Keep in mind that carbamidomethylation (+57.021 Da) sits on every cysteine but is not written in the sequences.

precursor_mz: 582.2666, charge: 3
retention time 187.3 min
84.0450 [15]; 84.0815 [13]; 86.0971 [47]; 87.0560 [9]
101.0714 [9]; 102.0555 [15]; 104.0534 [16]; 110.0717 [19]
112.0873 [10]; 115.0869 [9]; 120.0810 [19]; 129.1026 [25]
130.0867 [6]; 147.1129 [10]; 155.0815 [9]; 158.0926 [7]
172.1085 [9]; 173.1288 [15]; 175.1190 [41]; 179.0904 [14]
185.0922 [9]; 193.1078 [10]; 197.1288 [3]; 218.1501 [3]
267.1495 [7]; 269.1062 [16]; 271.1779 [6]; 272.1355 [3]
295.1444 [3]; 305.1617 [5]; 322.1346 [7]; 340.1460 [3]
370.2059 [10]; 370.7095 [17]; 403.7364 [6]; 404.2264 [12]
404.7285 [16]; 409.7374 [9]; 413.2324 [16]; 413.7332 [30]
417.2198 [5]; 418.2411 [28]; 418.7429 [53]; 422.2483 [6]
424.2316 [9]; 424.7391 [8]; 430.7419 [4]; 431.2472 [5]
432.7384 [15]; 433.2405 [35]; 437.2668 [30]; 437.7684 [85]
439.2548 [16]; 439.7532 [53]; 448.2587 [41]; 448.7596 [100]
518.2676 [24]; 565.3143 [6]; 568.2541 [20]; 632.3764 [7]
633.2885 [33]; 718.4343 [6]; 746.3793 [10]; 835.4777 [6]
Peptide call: HMALDMGNEIDTQNR
Est. probability: 99%
Theoretical neutral mass: 1743.7669 Da | Error: +6.4 ppm | Matched intensity: 28% | Backbone bonds with an ion: 8 of 14 | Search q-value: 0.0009 | Observed mass: 1743.778 Da
Fragment matches: 175.1190 -> y1; 417.2198 -> y3; 518.2676 -> y4; 633.2885 -> y5; 746.3793 -> y6; 269.1062 -> b2; 340.1460 -> b3; 568.2541 -> b5; 158.0926 -> y1-NH3; 272.1355 -> y2-NH3; 322.1346 -> b3-H2O; 84.0450 -> imm E-H2O; 86.0971 -> imm L/I; 87.0560 -> imm N; 101.0714 -> imm Q; 102.0555 -> imm E; 104.0534 -> imm M; 110.0717 -> imm H; 112.0873 -> imm R-NH3

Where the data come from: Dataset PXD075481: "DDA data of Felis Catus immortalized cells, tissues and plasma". Taxon: Felis catus. Tissue homogenized in 8 M urea, reduced (TCEP), alkylated (iodoacetamide), trypsin digested, C18 cleaned; nanoLC DDA on Q Exactive HF, mostly 4 h gradients, three replicate runs per tissue. Conditions of this sample: material: brain tissue; health: healthy. Protein digestion was performed with trypsin. Acquired on Q Exactive HF with HCD.